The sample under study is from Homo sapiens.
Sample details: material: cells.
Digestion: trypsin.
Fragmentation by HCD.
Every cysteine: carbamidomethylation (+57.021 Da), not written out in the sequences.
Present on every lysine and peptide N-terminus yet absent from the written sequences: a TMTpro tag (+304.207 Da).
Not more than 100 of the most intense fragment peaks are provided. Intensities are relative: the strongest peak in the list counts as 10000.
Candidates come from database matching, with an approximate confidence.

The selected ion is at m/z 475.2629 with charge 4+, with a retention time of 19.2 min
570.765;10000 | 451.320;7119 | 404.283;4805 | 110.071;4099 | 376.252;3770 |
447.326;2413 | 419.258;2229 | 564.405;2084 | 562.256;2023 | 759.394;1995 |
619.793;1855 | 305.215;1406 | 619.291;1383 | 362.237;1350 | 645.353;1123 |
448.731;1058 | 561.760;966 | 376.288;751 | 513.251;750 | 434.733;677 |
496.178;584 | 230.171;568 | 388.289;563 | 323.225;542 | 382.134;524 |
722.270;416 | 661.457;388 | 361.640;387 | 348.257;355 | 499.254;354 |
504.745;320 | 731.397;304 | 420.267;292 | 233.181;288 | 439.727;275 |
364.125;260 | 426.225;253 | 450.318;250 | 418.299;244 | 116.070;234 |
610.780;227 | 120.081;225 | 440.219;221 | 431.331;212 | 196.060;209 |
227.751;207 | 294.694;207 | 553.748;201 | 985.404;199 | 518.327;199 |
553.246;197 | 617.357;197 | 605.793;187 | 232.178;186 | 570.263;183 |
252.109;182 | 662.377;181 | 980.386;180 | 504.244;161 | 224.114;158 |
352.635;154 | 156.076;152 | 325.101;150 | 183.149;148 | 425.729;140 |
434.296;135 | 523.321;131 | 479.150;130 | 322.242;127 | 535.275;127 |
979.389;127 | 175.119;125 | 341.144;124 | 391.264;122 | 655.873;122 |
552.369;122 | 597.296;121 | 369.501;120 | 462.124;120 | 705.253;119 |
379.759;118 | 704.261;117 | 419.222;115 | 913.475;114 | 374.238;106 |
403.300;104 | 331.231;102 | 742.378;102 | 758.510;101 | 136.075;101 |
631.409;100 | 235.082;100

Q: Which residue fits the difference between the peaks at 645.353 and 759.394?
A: The distance between the peaks is 114.041, which fits the residue mass of asparagine (N), 114.043.

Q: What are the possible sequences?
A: NPENHEDPPLK
Match confidence: very strong

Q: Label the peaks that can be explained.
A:
y1 451.320
y2 564.405
y3 661.457
y3(2+) 331.231
y4 758.510
y4(2+) 379.759
b1 419.258
b3 645.353
b4 759.394
b5(2+) 448.731
b6(2+) 513.251
b7(2+) 570.765
b8(2+) 619.291
y1-NH3 434.296
b5-H2O(2+) 439.727
b5-NH3(2+) 440.219
b6-H2O(2+) 504.244
b7-H2O(2+) 561.760
b7-NH3(2+) 562.256
b8-NH3(2+) 610.780
a1 391.264
a3 617.357
a4 731.397
int NH-CO 224.114
int NH 252.109
int PEN 341.144
int HED-H2O 364.125
int HED 382.134
int NHED 496.178
int PENHED 722.270
imm. H 110.071
tag ion 305.215
b8(2+) iso1 619.793

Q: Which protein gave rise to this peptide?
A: tRNA (guanine(37)-N(1))-methyltransferase (TRMT5, Q32P41), residues 480 to 490.